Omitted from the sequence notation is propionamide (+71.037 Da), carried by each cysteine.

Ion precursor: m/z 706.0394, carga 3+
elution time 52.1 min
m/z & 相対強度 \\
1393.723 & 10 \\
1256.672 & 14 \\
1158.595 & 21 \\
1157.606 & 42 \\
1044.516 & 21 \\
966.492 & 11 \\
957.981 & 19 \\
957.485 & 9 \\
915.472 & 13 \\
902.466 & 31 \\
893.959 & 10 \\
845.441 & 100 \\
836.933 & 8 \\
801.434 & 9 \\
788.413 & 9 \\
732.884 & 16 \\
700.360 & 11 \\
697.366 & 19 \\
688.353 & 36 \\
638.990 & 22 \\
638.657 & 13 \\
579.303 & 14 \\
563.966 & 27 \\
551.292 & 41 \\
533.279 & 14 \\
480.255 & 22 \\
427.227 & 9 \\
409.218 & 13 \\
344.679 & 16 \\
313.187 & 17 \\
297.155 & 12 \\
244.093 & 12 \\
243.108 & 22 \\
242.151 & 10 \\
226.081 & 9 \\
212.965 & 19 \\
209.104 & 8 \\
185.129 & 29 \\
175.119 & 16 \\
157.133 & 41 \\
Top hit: ALQNPQAHVIENLHAAAYR (secure, 99%)
Chemical formula: C93H146N30O27 | Monoisotopic mass: 2115.0974 Da | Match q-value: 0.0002 | Protein's organism: Bos taurus | Measured neutral mass: 2115.096 Da | Specificity: one end was not made by the enzyme | Order not fixed by the main ion series: A1-L2, P5-Q6, A17-Y18
Ion assignments:
m/z 175.119: y1
m/z 409.218: y3
m/z 480.255: y4
m/z 551.292: y5
m/z 688.353: y6
m/z 344.679: y6^2
m/z 801.434: y7
m/z 915.472: y8
m/z 1044.516: y9
m/z 1157.606: y10
m/z 579.303: y10^2
m/z 1256.672: y11
m/z 1393.723: y12
m/z 697.366: y12^2
m/z 732.884: y13^2
m/z 845.441: y15^2
m/z 902.466: y16^2
m/z 966.492: y17^2
m/z 185.129: b2
m/z 313.187: b3
m/z 427.227: b4
m/z 788.413: y14-17^2
m/z 836.933: y15-17^2
m/z 893.959: y16-17^2
m/z 957.485: y17-18^2
m/z 957.981: y17-17^2
m/z 157.133: a2
m/z 700.360: precursor-17^3
m/z 209.104: int AH
m/z 226.081: int EN-18
m/z 242.151: int LQ
m/z 243.108: int QN
m/z 244.093: int EN
m/z 297.155: int PQA
m/z 533.279: int PQAHV

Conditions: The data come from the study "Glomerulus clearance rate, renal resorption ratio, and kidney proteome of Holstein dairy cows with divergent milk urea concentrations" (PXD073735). The sample was taken from Bos taurus. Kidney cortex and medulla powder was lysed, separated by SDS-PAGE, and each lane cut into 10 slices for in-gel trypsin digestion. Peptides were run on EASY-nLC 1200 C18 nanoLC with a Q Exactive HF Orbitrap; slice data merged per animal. The digestion used trypsin. The measurements were made on Q Exactive HF.